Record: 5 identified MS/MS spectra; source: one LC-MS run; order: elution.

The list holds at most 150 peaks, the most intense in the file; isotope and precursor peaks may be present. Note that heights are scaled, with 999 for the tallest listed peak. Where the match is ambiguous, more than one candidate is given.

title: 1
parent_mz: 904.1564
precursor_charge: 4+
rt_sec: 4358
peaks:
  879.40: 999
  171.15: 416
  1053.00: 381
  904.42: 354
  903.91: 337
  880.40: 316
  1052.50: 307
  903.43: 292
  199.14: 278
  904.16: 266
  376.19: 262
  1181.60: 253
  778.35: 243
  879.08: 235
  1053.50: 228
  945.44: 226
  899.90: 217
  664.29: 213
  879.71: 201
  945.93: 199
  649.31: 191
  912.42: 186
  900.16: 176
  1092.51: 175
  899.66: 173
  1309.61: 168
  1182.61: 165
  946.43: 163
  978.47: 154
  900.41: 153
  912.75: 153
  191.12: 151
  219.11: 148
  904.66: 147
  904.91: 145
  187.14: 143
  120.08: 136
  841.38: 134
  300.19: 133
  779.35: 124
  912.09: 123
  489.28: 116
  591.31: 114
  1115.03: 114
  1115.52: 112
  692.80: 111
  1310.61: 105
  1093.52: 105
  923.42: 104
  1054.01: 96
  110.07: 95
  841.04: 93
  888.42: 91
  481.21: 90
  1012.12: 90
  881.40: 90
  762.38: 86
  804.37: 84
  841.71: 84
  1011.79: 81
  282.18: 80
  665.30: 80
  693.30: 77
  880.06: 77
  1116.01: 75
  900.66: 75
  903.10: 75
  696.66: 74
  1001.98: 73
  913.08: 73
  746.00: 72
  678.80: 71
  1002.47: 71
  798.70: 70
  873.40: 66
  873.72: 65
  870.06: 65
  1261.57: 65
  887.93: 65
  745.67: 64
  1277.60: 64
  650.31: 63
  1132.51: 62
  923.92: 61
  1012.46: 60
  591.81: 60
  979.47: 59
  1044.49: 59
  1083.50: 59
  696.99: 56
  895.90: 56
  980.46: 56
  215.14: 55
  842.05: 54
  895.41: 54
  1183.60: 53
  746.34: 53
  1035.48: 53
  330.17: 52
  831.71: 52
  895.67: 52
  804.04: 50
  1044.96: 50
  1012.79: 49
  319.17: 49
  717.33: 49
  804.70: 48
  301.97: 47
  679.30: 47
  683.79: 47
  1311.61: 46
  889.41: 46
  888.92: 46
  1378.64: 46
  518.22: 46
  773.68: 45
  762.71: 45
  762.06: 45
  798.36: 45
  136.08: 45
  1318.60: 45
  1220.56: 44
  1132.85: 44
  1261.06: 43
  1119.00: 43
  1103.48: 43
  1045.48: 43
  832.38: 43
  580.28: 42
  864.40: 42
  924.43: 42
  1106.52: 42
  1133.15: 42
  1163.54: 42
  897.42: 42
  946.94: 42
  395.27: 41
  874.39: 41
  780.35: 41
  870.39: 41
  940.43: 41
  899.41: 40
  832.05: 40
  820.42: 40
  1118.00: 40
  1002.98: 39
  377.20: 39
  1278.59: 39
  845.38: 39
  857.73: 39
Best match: AFFDVHEQEGSHPGGIHLEM[Oxidation]TGQNVTEC[Carbamidomethyl]IGGSR with an M+1 precursor (99%)
Modifications: oxidation on M20 and carbamidomethylation on C28 | Calculated mass: 3611.6158 Da
Fragment ions:
| m/z | ion |
|---|---|
| 319.17 | y_3 +GSR |
| 376.19 | y_4 +G |
| 489.28 | y_5 +I |
| 649.31 | y_6 +C[Carbamidomethyl] |
| 778.35 | y_7 +E |
| 879.40 | y_8 +T |
| 978.47 | y_9 +V |
| 1092.51 | y_10 +N |
| 1220.56 | y_11 +Q |
| 1277.60 | y_12 +G |
| 1378.64 | y_13 +T |
| 1115.03 | y_21 2+ |
| 1011.79 | y_28 3+ |
| 219.11 | b_2 +AF |
| 481.21 | b_4 +FD |
| 580.28 | b_5 +V |
| 717.33 | b_6 +H |
| 1103.48 | b_9 +EQE |
| 692.80 | b_12 2+ +GSH |
| 923.42 | b_17 2+ |
| 1044.49 | b_19 2+ +LE |
| 696.66 | b_19 3+ |
| 1118.00 | b_20 2+ +M[Oxidation] |
| 745.67 | b_20 3+ |
| 798.36 | b_22 3+ +TG |
| 1261.06 | b_23 2+ +Q |
| 841.04 | b_23 3+ |
| 912.09 | b_25 3+ +NV |
| 1106.52 | y_21-NH3 2+ |
| 683.79 | b_12-H2O 2+ |
| 1035.48 | b_19-H2O 2+ |
| 191.12 | a_2 |
| 899.41 | precursor-H2O 4+ |
| 899.66 | precursor-NH3 4+ |
| 903.91 | precursor 4+ |
| 330.17 | internal VTE |
| 110.07 | immonium H |
| 120.08 | immonium F |
| 377.20 | y_4 isotope |
| 650.31 | y_6 isotope |
| 693.30 | b_12 2+ isotope |
| 696.99 | b_19 3+ isotope |
| 746.00 | b_20 3+ isotope |
| 746.34 | b_20 3+ 2nd isotope |
| 779.35 | y_7 isotope |
| 780.35 | y_7 2nd isotope |
| 798.70 | b_22 3+ isotope |
| 841.38 | b_23 3+ isotope |
| 841.71 | b_23 3+ 2nd isotope |
| 842.05 | b_23 3+ 3rd isotope |
| 880.40 | y_8 isotope |
| 881.40 | y_8 2nd isotope |
| 899.90 | precursor-NH3 4+ isotope |
| 900.16 | precursor-NH3 4+ 2nd isotope |
| 900.41 | precursor-NH3 4+ 3rd isotope |
| 904.16 | precursor 4+ isotope |
| 904.42 | precursor 4+ 2nd isotope |
| 904.66 | precursor 4+ 3rd isotope |
| 912.42 | b_25 3+ isotope |
| 912.75 | b_25 3+ 2nd isotope |
| 913.08 | b_25 3+ 3rd isotope |
| 923.92 | b_17 2+ isotope |
| 924.43 | b_17 2+ 2nd isotope |
| 979.47 | y_9 isotope |
| 1012.12 | y_28 3+ isotope |
| 1012.46 | y_28 3+ 2nd isotope |
| 1012.79 | y_28 3+ 3rd isotope |
| 1093.52 | y_10 isotope |
| 1115.52 | y_21 2+ isotope |
| 1116.01 | y_21 2+ 2nd isotope |
| 1261.57 | b_23 2+ isotope |

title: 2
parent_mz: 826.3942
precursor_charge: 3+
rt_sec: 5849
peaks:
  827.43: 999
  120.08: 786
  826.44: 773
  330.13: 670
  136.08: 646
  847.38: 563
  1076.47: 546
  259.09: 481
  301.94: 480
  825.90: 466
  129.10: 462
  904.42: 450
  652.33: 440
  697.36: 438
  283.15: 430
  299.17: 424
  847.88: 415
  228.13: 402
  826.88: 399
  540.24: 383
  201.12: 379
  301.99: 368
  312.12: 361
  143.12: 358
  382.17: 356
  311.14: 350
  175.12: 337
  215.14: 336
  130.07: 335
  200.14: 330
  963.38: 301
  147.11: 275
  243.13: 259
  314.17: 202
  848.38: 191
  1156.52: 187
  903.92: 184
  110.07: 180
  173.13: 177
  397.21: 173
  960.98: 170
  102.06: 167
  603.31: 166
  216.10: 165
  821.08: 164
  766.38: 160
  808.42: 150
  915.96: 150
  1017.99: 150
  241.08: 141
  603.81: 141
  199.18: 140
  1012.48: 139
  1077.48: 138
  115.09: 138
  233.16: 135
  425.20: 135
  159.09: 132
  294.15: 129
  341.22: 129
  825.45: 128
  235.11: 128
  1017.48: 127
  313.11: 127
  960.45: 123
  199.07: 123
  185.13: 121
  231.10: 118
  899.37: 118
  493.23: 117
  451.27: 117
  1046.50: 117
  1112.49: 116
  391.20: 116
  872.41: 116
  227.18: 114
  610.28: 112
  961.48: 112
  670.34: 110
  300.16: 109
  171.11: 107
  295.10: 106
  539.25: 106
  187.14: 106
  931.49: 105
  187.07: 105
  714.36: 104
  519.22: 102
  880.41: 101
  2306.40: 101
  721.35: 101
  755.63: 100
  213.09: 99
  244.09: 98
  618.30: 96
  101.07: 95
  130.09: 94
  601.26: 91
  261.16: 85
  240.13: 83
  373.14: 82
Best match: EEALNLLGAENFVISSDHDQM[Oxidation]K with an M+1 precursor (90%)
Modifications: oxidation on M21 | Calculated mass: 2475.1588 Da
Fragment ions:
| m/z | ion |
|---|---|
| 147.11 | y_1 +K |
| 294.15 | y_2 +M[Oxidation] |
| 963.38 | y_8 |
| 1076.47 | y_9 +I |
| 847.38 | y_15 2+ |
| 903.92 | y_16 2+ +L |
| 960.45 | y_17 2+ +L |
| 1017.48 | y_18 2+ +N |
| 259.09 | b_2 +EE |
| 330.13 | b_3 +A |
| 670.34 | b_6 +LNL |
| 129.10 | y_1-H2O |
| 130.09 | y_1-NH3 |
| 519.22 | y_4-H2O |
| 241.08 | b_2-H2O |
| 312.12 | b_3-H2O |
| 425.20 | b_4-H2O |
| 539.25 | b_5-H2O |
| 540.24 | b_5-NH3 |
| 652.33 | b_6-H2O |
| 1156.52 | b_21-H2O 2+ |
| 102.06 | a_1 |
| 231.10 | a_2 |
| 299.17 | internal ALN |
| 314.17 | internal EAL |
| 341.22 | internal LNL |
| 101.07 | immonium Q |
| 110.07 | immonium H |
| 120.08 | immonium F |
| 847.88 | y_15 2+ isotope |
| 848.38 | y_15 2+ 2nd isotope |
| 904.42 | y_16 2+ isotope |

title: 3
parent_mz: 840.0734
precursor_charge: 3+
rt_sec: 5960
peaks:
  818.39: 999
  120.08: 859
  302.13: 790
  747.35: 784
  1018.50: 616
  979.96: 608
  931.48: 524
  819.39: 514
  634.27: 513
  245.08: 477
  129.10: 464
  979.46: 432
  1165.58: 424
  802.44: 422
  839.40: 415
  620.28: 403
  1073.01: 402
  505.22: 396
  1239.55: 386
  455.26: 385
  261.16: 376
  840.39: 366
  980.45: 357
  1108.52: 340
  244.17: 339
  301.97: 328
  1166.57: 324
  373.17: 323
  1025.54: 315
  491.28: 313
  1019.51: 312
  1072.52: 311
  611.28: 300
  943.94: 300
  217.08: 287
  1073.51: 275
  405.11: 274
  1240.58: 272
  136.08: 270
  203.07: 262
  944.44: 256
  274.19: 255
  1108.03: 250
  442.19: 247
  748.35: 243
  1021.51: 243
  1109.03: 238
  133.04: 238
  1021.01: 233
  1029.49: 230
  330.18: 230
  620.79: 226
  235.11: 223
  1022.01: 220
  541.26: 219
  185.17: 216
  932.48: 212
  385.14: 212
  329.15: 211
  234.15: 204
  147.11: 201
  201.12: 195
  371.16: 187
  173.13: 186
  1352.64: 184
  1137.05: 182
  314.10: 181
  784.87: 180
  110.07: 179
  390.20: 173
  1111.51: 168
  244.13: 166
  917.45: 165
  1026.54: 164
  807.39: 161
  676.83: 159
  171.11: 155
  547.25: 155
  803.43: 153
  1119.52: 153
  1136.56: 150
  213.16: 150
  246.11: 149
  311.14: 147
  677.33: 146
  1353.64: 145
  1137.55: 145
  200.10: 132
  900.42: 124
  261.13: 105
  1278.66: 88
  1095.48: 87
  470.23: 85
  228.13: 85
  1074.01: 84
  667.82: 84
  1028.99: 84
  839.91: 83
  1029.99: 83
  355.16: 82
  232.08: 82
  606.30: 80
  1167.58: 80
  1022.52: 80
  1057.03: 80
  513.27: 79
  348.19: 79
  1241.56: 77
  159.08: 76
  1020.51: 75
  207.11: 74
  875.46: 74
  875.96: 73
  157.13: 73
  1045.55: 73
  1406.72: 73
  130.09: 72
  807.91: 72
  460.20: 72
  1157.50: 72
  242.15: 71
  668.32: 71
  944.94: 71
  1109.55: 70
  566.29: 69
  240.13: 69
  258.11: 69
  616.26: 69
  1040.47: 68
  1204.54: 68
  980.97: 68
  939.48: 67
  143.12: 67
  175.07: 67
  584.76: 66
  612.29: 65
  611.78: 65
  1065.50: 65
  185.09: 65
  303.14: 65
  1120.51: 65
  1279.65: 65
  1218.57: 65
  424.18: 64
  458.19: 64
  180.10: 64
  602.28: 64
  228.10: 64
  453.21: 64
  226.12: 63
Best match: SGTTEAQEHVAGALFSLALEDENK with an M+1 precursor (99%)
Modifications: none | Calculated mass: 2516.2031 Da
Fragment ions:
| m/z | ion |
|---|---|
| 147.11 | y_1 +K |
| 261.16 | y_2 +N |
| 390.20 | y_3 +E |
| 505.22 | y_4 +D |
| 634.27 | y_5 +E |
| 747.35 | y_6 +L |
| 818.39 | y_7 +A |
| 931.48 | y_8 +L |
| 1018.50 | y_9 +S |
| 1165.58 | y_10 +F |
| 1278.66 | y_11 +L |
| 1406.72 | y_13 +GA |
| 1136.56 | y_21 2+ |
| 246.11 | b_3 +SGT |
| 1040.47 | b_10 |
| 1111.51 | b_11 +A |
| 584.76 | b_12 2+ +G |
| 1239.55 | b_13 +A |
| 620.28 | b_13 2+ |
| 1352.64 | b_14 +L |
| 676.83 | b_14 2+ |
| 129.10 | y_1-H2O |
| 130.09 | y_1-NH3 |
| 244.13 | y_2-NH3 |
| 373.17 | y_3-NH3 |
| 616.26 | y_5-H2O |
| 228.10 | b_3-H2O |
| 329.15 | b_4-H2O |
| 458.19 | b_5-H2O |
| 547.25 | b_11-H2O 2+ |
| 611.28 | b_13-H2O 2+ |
| 667.82 | b_14-H2O 2+ |
| 784.87 | b_16-H2O 2+ |
| 143.12 | internal VA-CO |
| 159.08 | internal GT |
| 171.11 | internal VA |
| 173.13 | internal SL-CO |
| 200.10 | internal AQ |
| 201.12 | internal SL |
| 207.11 | internal FS-CO |
| 217.08 | internal ED-CO |
| 228.13 | internal VAG |
| 235.11 | internal FS |
| 242.15 | internal GAL |
| 245.08 | internal ED |
| 258.11 | internal QE |
| 302.13 | internal TEA |
| 330.18 | internal LFS-H2O |
| 348.19 | internal LFS |
| 110.07 | immonium H |
| 120.08 | immonium F |
| 303.14 | internal TEA isotope |
| 611.78 | b_13-H2O 2+ isotope |
| 620.79 | b_13 2+ isotope |
| 668.32 | b_14-H2O 2+ isotope |
| 677.33 | b_14 2+ isotope |
| 748.35 | y_6 isotope |
| 819.39 | y_7 isotope |
| 932.48 | y_8 isotope |
| 1019.51 | y_9 isotope |
| 1020.51 | y_9 2nd isotope |
| 1166.57 | y_10 isotope |
| 1167.58 | y_10 2nd isotope |
| 1353.64 | b_14 isotope |

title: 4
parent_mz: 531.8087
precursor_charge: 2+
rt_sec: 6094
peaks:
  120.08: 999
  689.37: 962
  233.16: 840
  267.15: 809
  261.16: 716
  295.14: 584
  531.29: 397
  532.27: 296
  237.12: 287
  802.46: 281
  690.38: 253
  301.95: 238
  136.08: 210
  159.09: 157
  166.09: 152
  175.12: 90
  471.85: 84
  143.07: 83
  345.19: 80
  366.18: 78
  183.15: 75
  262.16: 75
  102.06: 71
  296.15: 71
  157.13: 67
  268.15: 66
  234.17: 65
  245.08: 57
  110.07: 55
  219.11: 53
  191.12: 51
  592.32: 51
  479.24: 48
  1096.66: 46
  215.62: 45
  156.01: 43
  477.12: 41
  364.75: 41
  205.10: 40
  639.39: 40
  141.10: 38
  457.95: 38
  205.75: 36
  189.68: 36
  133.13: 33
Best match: LFLPLW[Trp->Kynurenin]NR (90%)
Modifications: oxidation to kynurenine on W6 | Calculated mass: 1061.6022 Da | Precursor mass error: +0.6 ppm
Fragment ions:
| m/z | ion |
|---|---|
| 175.12 | y_1 +R |
| 479.24 | y_3 +W[Trp->Kynurenin]N |
| 592.32 | y_4 +L |
| 689.37 | y_5 +P |
| 345.19 | y_5 2+ |
| 802.46 | y_6 +L |
| 261.16 | b_2 +LF |
| 233.16 | a_2 |
| 120.08 | immonium F |
| 159.09 | immonium W |
| 234.17 | a_2 isotope |
| 262.16 | b_2 isotope |
| 690.38 | y_5 isotope |

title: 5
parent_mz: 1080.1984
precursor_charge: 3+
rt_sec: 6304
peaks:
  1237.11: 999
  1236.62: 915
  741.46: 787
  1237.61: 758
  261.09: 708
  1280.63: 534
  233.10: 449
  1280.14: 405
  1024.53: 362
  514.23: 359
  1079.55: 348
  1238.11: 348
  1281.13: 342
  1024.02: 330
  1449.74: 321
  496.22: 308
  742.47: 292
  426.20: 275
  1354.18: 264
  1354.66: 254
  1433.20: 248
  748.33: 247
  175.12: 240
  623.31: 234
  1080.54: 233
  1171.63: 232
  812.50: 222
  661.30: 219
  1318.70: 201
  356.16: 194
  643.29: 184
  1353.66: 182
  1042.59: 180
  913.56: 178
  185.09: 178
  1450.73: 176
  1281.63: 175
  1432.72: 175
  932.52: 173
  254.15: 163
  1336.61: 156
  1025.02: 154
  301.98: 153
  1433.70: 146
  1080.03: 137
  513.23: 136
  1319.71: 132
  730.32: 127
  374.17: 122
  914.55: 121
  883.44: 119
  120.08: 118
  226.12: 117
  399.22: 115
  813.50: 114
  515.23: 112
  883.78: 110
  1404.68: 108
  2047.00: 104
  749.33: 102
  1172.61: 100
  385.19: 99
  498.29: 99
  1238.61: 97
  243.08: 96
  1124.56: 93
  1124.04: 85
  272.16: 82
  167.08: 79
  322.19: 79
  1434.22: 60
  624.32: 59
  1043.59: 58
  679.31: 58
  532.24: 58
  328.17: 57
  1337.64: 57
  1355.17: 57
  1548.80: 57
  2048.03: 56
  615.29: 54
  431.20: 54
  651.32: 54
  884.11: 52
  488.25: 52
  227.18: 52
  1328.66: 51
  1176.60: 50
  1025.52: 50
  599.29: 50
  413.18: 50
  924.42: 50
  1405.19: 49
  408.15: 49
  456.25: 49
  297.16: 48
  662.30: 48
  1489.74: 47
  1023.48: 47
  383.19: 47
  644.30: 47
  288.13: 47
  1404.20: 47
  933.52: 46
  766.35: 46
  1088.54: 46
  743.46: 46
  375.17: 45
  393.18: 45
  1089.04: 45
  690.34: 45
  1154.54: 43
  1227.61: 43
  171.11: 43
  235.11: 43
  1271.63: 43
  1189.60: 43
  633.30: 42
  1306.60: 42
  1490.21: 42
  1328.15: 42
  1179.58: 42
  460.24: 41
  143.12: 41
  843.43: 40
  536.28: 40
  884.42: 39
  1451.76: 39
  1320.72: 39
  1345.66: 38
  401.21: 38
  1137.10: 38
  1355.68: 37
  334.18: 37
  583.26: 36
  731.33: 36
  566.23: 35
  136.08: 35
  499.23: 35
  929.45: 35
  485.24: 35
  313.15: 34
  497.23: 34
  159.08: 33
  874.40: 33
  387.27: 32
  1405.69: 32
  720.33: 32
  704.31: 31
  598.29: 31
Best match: EMLGTFSPQAEPYTHVMFEETAPSGLLVR with an M+1 precursor (99%)
Modifications: none | Calculated mass: 3236.5522 Da
Fragment ions:
| m/z | ion |
|---|---|
| 175.12 | y_1 +R |
| 387.27 | y_3 +LV |
| 741.46 | y_7 |
| 812.50 | y_8 +A |
| 913.56 | y_9 +T |
| 1042.59 | y_10 +E |
| 1171.63 | y_11 +E |
| 1318.70 | y_12 +F |
| 1449.74 | y_13 +M |
| 1548.80 | y_14 +V |
| 843.43 | y_15 2+ +H |
| 2047.00 | y_18 +PYT |
| 1024.02 | y_18 2+ |
| 1088.54 | y_19 2+ +E |
| 1124.04 | y_20 2+ +A |
| 1236.62 | y_22 2+ +PQ |
| 1280.14 | y_23 2+ +S |
| 1353.66 | y_24 2+ +F |
| 1404.20 | y_25 2+ +T |
| 1432.72 | y_26 2+ +G |
| 261.09 | b_2 +EM |
| 374.17 | b_3 +L |
| 431.20 | b_4 +G |
| 532.24 | b_5 +T |
| 679.31 | b_6 +F |
| 766.35 | b_7 +S |
| 1179.58 | y_21-NH3 2+ |
| 1227.61 | y_22-H2O 2+ |
| 1271.63 | y_23-NH3 2+ |
| 243.08 | b_2-H2O |
| 356.16 | b_3-H2O |
| 413.18 | b_4-H2O |
| 514.23 | b_5-H2O |
| 661.30 | b_6-H2O |
| 748.33 | b_7-H2O |
| 233.10 | a_2 |
| 651.32 | a_6 |
| 143.12 | internal LG-CO |
| 159.08 | internal GT |
| 167.08 | internal SP-H2O |
| 171.11 | internal LG |
| 185.09 | internal SP |
| 226.12 | internal PQ |
| 227.18 | internal LL |
| 235.11 | internal FS |
| 297.16 | internal PQA |
| 313.15 | internal SPQ |
| 393.18 | internal GTFS |
| 426.20 | internal PQAE |
| 499.23 | internal PYTH |
| 120.08 | immonium F |
| 136.08 | immonium Y |
| 515.23 | b_5-H2O isotope |
| 662.30 | b_6-H2O isotope |
| 742.47 | y_7 isotope |
| 749.33 | b_7-H2O isotope |
| 813.50 | y_8 isotope |
| 1024.53 | y_18 2+ isotope |
| 1025.02 | y_18 2+ 2nd isotope |
| 1025.52 | y_18 2+ 3rd isotope |
| 1043.59 | y_10 isotope |
| 1089.04 | y_19 2+ isotope |
| 1237.11 | y_22 2+ isotope |
| 1237.61 | y_22 2+ 2nd isotope |
| 1238.11 | y_22 2+ 3rd isotope |
| 1280.63 | y_23 2+ isotope |
| 1281.13 | y_23 2+ 2nd isotope |
| 1281.63 | y_23 2+ 3rd isotope |
| 1319.71 | y_12 isotope |
| 1320.72 | y_12 2nd isotope |

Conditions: Organism of origin: Arabidopsis thaliana. Sample details: strain: Columbia-0; genotype: wild type. The protease here was trypsin. Note that the data were acquired on Q Exactive HF with HCD fragmentation.